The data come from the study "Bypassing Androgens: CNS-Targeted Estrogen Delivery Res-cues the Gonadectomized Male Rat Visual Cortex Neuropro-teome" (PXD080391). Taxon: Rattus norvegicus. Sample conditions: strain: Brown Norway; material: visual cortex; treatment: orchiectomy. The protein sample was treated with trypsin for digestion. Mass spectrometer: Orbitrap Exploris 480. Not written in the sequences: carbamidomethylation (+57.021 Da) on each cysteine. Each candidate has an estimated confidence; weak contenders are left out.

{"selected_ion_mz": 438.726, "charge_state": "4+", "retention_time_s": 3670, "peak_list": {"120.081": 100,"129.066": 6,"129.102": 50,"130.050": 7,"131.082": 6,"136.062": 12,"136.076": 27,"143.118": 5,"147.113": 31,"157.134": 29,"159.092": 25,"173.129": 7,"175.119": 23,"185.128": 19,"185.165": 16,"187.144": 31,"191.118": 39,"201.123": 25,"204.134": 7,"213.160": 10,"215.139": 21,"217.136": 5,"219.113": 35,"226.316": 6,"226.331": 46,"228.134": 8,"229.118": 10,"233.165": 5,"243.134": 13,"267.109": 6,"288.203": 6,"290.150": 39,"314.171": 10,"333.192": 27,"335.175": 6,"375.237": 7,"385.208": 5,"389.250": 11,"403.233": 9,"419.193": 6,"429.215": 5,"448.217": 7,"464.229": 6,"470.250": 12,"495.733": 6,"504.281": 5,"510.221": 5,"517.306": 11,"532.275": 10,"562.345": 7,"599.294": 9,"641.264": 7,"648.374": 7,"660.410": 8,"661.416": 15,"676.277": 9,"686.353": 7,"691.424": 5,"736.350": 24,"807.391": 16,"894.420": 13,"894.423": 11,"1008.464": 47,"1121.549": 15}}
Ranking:
1) AFALEVINSAHEHWK [very strong, 99%]
Modifications: none
Formula: C81H118N22O22
Monoisotopic mass: 1750.8791 Da
Share of listed intensity explained: 67%
Bonds covered: 13 of 14
From protein: inorganic diphosphatase (Ppa2, D4A830)
Taxon: Rattus norvegicus
Measured neutral mass: 1750.875 Da
Order taken from the database: A1-F2
Identified fragments: 120.081 is imm F, 129.102 is y1-H2O+, 147.113 is y1+, 157.134 is int. AL-CO, 159.092 is imm W, 185.128 is int. AL, 185.165 is int. VI-CO, 191.118 is a2+, 201.123 is int. EV-CO, 213.160 is int. VI, 215.139 is int. LE-CO, 219.113 is b2+, 228.134 is int. IN, 229.118 is int. EV, 243.134 is int. LE, 267.109 is int. HE, 290.150 is b3+, 314.171 is int. ALE, 333.192 is y2+, 375.237 is a4+, 403.233 is b4+, 470.250 is y3+, 495.733 is y8-H2O++, 504.281 is a5+, 532.275 is b5+, 599.294 is y4+, 736.350 is y5+, 807.391 is y6+, 894.423 is y7+, 1008.464 is y8+, 1121.549 is y9+